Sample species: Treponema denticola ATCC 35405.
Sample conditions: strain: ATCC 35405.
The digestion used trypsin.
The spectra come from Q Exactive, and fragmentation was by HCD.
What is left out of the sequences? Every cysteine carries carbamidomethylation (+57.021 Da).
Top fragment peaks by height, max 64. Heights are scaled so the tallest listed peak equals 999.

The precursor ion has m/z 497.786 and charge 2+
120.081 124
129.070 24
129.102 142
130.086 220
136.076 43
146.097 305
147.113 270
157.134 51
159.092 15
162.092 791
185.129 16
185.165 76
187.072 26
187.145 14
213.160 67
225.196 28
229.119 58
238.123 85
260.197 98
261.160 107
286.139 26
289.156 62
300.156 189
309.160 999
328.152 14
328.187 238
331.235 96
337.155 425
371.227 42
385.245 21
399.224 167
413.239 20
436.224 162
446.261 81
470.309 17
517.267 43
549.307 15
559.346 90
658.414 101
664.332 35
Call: [Delta:H(2)C(2)]-FYVIDAIK (85%) or another sequence or form (15%)
Monoisotopic mass: 993.5535 Da
Bond coverage: 6 of 7
Organism: Treponema denticola
Neutral mass: 993.557 Da
Annotated peaks:
| m/z | ion |
|---|---|
| 120.081 | Imm-F |
| 129.102 | y1-18 |
| 130.086 | y1-17 |
| 136.076 | Imm-Y |
| 146.097 | a1 |
| 147.113 | y1 |
| 157.134 | internal AI-28 |
| 185.129 | internal AI |
| 185.165 | internal VI-28 |
| 187.072 | internal DA |
| 213.160 | internal VI |
| 229.119 | internal ID |
| 260.197 | y2 |
| 300.156 | internal IDA |
| 309.160 | a2 |
| 328.187 | internal VID |
| 331.235 | y3 |
| 337.155 | b2 |
| 399.224 | internal VIDA |
| 413.239 | internal IDAI |
| 436.224 | b3 |
| 446.261 | y4 |
| 549.307 | b4 |
| 559.346 | y5 |
| 658.414 | y6 |
| 664.332 | b5 |